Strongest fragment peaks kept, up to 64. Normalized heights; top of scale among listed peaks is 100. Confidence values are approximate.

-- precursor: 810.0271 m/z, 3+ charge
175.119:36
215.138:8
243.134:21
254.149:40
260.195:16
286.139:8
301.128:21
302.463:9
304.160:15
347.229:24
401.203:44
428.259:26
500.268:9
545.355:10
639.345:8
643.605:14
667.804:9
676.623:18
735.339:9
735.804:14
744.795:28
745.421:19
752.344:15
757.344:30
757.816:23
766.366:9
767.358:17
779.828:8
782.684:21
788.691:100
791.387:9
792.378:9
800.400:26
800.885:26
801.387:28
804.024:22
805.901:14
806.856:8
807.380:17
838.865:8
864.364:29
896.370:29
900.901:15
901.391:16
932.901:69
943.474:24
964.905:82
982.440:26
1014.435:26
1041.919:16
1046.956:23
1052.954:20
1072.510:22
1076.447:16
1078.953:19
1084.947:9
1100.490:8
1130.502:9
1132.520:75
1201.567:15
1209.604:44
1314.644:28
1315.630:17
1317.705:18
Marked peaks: 260.195 (y2 +IK), 347.229 (y3 +S), 639.345 (y5 +YE), 838.865 (y13^2), 896.370 (y14^2 +D), 964.905 (y15^2 +H), 1014.435 (y16^2 +V), 1078.953 (y17^2 +E), 401.203 (b4), 500.268 (b5 +V), 752.344 (b7 +HD), 1084.947 (b18^2), 806.856 (y13-64^2), 932.901 (y15-64^2), 982.440 (y16-64^2), 1046.956 (y17-64^2), 254.149 (b3-18), 1076.447 (b18-17^2), 788.691 (precursor-64^3), 804.024 (precursor-18^3)
Proposed peptide: GTIEVHDEM[Oxidation]EEM[Oxidation]RAEYESIK [90%]
Theoretical neutral mass: 2427.0570 Da
Mass error: +1.0 ppm
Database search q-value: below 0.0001
Precursor neutral mass: 2427.059 Da

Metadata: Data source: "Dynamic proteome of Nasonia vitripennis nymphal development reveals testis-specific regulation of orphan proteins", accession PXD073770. This one is from Nasonia vitripennis. Digestion: trypsin. The instrument in this experiment was Q Exactive HF.